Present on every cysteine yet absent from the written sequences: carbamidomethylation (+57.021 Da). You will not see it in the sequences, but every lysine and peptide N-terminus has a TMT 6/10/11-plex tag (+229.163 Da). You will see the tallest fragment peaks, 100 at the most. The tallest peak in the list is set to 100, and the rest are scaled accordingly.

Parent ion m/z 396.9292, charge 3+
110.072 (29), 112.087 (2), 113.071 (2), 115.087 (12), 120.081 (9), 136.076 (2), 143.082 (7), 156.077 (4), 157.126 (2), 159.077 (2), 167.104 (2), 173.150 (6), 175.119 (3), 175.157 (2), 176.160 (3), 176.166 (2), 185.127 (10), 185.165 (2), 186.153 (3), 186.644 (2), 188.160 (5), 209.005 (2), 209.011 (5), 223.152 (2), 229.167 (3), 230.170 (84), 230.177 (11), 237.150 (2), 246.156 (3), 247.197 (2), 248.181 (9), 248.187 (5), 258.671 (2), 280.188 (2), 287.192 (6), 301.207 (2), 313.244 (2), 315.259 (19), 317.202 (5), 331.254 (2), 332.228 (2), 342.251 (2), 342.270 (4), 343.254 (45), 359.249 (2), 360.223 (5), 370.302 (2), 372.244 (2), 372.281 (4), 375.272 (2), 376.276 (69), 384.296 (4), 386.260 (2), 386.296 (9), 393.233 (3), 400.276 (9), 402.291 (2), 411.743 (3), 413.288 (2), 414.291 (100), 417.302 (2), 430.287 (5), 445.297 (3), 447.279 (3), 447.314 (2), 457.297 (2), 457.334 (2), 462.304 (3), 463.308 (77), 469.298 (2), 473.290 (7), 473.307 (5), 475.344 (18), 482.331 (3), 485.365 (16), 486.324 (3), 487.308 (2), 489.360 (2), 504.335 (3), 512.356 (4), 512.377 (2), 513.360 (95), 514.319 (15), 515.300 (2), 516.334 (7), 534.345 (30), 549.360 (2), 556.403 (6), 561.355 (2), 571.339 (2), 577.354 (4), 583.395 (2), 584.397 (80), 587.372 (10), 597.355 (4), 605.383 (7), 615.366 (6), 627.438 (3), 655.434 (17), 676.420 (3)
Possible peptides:
- IAVAAASK: very likely
PTMs: only the fixed ones
Molecular formula: C48[13C]8H99N11[15N]2O14
Calculated monoisotopic mass: 1187.7644 Da
Error: +1.2 ppm
Matched intensity: 70%
Bonds covered: 7 of 7
Observed mass: 1187.766 Da
Residues the ladder does not order: none
Annotated peaks:
376.276,y1
463.308,y2
534.345,y3
605.383,y4
676.420,y5
343.254,b1
414.291,b2
513.360,b3
584.397,b4
655.434,b5
359.249,y1-NH3
445.297,y2-H2O
223.152,y2-H2O 2+
516.334,y3-H2O
258.671,y3-H2O 2+
587.372,y4-H2O
315.259,a1
386.296,a2
485.365,a3
556.403,a4
627.438,a5
115.087,int AA-CO
143.082,int AA
159.077,int AS
230.170,tag ion

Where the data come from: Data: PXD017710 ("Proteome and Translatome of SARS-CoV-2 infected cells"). The biological material was derived from Homo sapiens. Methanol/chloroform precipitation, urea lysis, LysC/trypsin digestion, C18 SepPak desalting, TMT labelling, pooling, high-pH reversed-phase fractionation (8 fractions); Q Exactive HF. Experimental condition: run type: fraction series; material: cells; fraction: 6. Cleavage enzyme: trypsin. Spectra were acquired by HCD fragmentation; the instrument was Q Exactive HF.